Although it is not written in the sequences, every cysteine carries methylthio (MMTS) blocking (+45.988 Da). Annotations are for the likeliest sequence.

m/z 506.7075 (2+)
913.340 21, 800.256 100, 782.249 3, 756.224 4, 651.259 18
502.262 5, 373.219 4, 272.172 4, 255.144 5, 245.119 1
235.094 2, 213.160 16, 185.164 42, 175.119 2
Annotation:
| m/z | ion |
|---|---|
| 175.119 | y1 +R |
| 272.172 | y2 +P |
| 373.219 | y3 +T |
| 502.262 | y4 +E |
| 651.259 | y5 +C |
| 800.256 | y6 +C |
| 913.340 | y7 +L |
| 213.160 | b2 +VL |
| 255.144 | y2-NH3 |
| 782.249 | y6-H2O |
| 185.164 | a2 |
First choice: VLCCETPR - high
PTMs: only the fixed ones; Molecular formula: C39H69N11O12S4; Bonds covered: 7 of 7; Protein: Mucin-5AC (MUC5AC, P98088)

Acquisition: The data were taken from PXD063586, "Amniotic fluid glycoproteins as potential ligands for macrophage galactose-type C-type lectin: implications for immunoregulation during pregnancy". The biological source of the sample is Homo sapiens. Experimental condition: material: amniotic fluid. Cleaved with trypsin. The spectra were recorded on Orbitrap Exploris 480.